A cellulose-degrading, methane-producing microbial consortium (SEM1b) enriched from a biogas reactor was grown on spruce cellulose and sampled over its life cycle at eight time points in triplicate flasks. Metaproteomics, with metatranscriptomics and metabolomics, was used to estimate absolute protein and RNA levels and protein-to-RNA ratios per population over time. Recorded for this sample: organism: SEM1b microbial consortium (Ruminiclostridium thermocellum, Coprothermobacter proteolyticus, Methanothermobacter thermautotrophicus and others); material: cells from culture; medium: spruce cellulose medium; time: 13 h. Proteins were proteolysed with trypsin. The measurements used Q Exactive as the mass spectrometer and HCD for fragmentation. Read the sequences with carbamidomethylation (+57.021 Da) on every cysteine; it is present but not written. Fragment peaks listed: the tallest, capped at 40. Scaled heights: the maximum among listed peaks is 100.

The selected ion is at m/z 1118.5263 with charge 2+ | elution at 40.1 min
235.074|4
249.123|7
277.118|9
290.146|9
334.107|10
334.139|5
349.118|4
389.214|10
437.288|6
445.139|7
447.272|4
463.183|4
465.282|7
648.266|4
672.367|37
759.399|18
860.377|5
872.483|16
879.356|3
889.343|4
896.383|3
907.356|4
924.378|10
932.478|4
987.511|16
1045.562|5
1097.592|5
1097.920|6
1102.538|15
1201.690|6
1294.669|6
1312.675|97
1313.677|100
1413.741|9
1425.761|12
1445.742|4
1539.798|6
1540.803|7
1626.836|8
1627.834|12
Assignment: FEGEM(+15.99)SNLPIDDLSPSVVRD (0.99)
Modifications: oxidation on M5; Formula: C95H150N24O36S; Monoisotopic mass: 2235.0365 Da; Explained intensity: 85%; Protein match: Hydrogenase, Fe-only (Cthe_0342, A3DCA1); Taxon: Acetivibrio thermocellus; Peptide ends: one end was not made by the enzyme; Residues the ladder does not order: F1-E2, P9-I10, P15-V17, R19-D20
Fragment assignments:
235.074|4 int(M(+15.99)S)
249.123|7 a2
277.118|9 b2
290.146|9 y2
334.107|10 int(GEM(+15.99))
334.139|5 b3
349.118|4 int(M(+15.99)SN)
389.214|10 y3
437.288|6 n/a
445.139|7 n/a
447.272|4 n/a
463.183|4 b4
465.282|7 n/a
648.266|4 n/a
672.367|37 y6
759.399|18 y7
860.377|5 b8-CH4SO
872.483|16 y8
879.356|3 n/a
889.343|4 n/a
896.383|3 a8
907.356|4 b8-NH3
924.378|10 b8
932.478|4 n/a
987.511|16 y9
1045.562|5 n/a
1097.592|5 n/a
1097.920|6 n/a
1102.538|15 y10
1201.690|6 n/a
1294.669|6 y12-H2O
1312.675|97 y12
1313.677|100 y12 13C
1413.741|9 n/a
1425.761|12 y13
1445.742|4 n/a
1539.798|6 y14
1540.803|7 y14 13C
1626.836|8 y15
1627.834|12 y15 13C